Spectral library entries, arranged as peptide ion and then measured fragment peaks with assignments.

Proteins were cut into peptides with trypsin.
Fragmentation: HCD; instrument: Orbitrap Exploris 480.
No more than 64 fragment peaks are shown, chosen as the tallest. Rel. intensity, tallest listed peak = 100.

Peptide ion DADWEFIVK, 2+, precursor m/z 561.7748
159.075 <100%> <a2> / 120.080 <80%> <F immonium> / 557.373 <63%> / 136.075 <50%> / 187.070 <50%> <b2> / 129.101 <50%> <y1-H2O> / 159.091 <45%> <W immonium> / 147.112 <34%> <y1> / 173.127 <31%> / 143.117 <25%> /
175.118 <24%> / 199.179 <22%> / 229.153 <22%> <y2-NH3> / 635.370 <21%> <y5> / 246.179 <21%> <y2> / 201.122 <20%> / 431.150 <19%> <int DWE> / 936.477 <18%> <y7> / 141.065 <17%> / 132.101 <16%> /
130.085 <16%> <y1-NH3> / 227.175 <15%> / 185.163 <15%> / 213.158 <15%> / 821.449 <15%> <y6> / 171.112 <15%> / 506.328 <14%> <y4> / 302.103 <14%> / 157.132 <13%> / 215.138 <13%> /
185.127 <13%> / 274.117 <13%> / 284.195 <13%> / 401.285 <13%> / 110.070 <12%> / 463.193 <12%> <int WEF> / 183.147 <12%> / 219.112 <12%> / 578.219 <11%> <int DWEF> / 261.158 <10%> /
200.138 <10%> / 247.143 <10%> / 211.143 <9%> / 244.091 <8%> / 183.112 <8%> / 166.085 <8%> / 277.118 <8%> / 316.125 <8%> / 245.128 <7%> / 197.127 <7%> /
173.091 <7%> / 279.168 <7%> / 191.116 <7%> / 217.135 <7%> / 828.491 <7%> / 133.060 <7%> / 288.202 <7%> / 233.167 <7%> / 270.180 <7%> / 249.121 <6%> /
359.261 <6%> <y3> / 500.353 <6%> / 169.132 <6%> / 271.175 <6%>
Match confidence: very high, 99%